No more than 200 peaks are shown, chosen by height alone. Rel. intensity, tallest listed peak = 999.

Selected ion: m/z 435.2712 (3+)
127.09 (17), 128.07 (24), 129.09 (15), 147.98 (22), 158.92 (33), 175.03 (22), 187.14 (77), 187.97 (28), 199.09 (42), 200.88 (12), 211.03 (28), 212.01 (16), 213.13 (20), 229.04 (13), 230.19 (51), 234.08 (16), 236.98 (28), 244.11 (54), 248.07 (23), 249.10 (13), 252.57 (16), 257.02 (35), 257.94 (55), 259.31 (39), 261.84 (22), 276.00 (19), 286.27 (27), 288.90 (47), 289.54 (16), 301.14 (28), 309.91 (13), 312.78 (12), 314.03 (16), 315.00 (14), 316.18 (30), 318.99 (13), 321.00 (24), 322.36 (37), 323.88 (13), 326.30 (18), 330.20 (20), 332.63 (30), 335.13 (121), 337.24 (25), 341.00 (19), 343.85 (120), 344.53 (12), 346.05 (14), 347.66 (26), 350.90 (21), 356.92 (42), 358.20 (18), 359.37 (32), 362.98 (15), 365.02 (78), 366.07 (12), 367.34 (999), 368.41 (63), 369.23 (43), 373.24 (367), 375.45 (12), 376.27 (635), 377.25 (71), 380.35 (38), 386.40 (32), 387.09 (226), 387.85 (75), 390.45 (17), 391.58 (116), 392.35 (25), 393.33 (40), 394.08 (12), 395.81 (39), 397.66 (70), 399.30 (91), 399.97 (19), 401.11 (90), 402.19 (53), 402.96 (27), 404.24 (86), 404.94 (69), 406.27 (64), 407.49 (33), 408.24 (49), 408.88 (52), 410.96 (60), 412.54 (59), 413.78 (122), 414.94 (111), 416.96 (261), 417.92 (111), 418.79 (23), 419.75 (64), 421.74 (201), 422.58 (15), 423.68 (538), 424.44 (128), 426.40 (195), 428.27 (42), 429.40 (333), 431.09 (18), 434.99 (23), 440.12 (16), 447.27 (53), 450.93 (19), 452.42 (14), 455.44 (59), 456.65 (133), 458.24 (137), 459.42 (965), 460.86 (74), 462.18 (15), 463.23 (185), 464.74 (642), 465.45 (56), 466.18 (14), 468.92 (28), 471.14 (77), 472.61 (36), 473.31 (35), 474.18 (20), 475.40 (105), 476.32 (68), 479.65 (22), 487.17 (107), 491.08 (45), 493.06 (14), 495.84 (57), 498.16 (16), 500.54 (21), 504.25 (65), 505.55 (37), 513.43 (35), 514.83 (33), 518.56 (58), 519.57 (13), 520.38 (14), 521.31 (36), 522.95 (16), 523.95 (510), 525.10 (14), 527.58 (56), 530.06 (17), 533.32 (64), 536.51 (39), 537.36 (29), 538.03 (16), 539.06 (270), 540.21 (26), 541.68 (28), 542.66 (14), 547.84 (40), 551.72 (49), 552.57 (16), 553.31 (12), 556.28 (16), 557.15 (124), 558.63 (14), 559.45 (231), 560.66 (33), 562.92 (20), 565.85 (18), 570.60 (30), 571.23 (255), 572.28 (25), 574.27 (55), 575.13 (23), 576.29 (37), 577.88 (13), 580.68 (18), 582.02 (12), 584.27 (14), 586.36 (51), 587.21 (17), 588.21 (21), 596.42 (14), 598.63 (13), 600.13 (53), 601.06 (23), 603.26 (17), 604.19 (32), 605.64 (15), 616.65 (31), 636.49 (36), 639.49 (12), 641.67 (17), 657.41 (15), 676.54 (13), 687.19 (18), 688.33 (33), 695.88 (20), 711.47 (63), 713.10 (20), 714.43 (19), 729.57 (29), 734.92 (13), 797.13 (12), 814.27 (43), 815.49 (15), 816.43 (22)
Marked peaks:
mz,ion
376.27,y1 +K[TMT6plex]
423.68,y3^2+ +IK[TMT6plex]
459.42,y4^2+ +A
523.95,y5^2+ +E
559.45,y6^2+ +A
373.24,y6^3+
187.14,b2 +DA
387.09,b4 +AE
458.24,b5 +A
571.23,b6 +I
464.74,b7^2+ +K[TMT6plex]
367.34,y2^2+ or y6-H2O^3+
429.40,prec-H2O^3+
377.25,y1 M+1
572.28,b6 M+1
Top hit: DAAEAIK[TMT6plex]K[TMT6plex]
Match probability: 99%
Chemical formula: C52[13C]8H104N12[15N]2O17
Calculated mass: 1302.7913 Da
Precursor mass error: +0.4 ppm
Backbone bonds with an ion: 6 of 7
Protein match: Isocitrate dehydrogenase [NADP] cytoplasmic (IDH1, O75874)
Residues: 59-66
Taxon: Homo sapiens
Precursor neutral mass: 1302.792 Da
Stretches of unproven order: D1-A2

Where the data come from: Derived from Homo sapiens. Sample conditions: strain: SH-SY5Y; material: cell lysate; extract: streptavidin enrichment of probe-labelled proteins. Enzyme: trypsin. Setup: Orbitrap Fusion Lumos, CID. The fragment scans are low resolution (about ±0.5 m/z).